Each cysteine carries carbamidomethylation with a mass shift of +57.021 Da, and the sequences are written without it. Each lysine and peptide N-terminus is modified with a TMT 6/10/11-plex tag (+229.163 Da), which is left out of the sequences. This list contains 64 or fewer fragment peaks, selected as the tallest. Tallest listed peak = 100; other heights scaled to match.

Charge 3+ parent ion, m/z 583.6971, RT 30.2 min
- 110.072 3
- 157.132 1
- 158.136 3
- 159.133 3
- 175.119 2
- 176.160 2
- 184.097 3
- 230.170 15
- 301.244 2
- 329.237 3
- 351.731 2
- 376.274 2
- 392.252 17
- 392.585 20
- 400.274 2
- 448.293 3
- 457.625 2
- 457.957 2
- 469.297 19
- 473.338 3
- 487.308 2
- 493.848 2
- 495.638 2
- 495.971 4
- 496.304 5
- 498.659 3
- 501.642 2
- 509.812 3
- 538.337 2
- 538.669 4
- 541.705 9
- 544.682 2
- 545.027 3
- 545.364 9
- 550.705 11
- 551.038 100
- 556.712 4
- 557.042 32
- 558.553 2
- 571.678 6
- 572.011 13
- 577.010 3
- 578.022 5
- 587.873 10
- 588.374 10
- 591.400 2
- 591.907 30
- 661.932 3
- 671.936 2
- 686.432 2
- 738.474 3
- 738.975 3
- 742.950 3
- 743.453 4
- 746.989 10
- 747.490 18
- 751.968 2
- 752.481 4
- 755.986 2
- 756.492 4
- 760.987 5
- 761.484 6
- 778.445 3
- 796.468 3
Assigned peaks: tag ion 230.170, a1 301.244, b1 329.237, y1 376.274, b2 400.274, b3-H3PO4 469.297, y4++ 493.848, prec-H3PO4+++ 551.038, prec-NH3+++ 578.022, y6++ 591.907, y8-H3PO4++ 661.932
First choice: VAS(+79.97)PVKRPK
Reliability: almost certain
Modifications: phosphorylation on S3 | Elemental formula: C68[13C]12H141N17[15N]3O20P | Backbone bonds with an ion: 5 of 8 | Source protein: DNA (cytosine-5)-methyltransferase 1 (Dnmt1, P13864) | Protein positions: 956-964 | Taxon: Mus musculus

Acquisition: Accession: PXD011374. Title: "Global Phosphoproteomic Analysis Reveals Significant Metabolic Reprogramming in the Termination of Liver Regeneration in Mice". Biological source: Mus musculus. Conditions of this sample: material: liver; extract: phosphopeptides (IMAC enrichment). Digestion was done with trypsin. Instrument = Q Exactive Plus; fragmentation = HCD.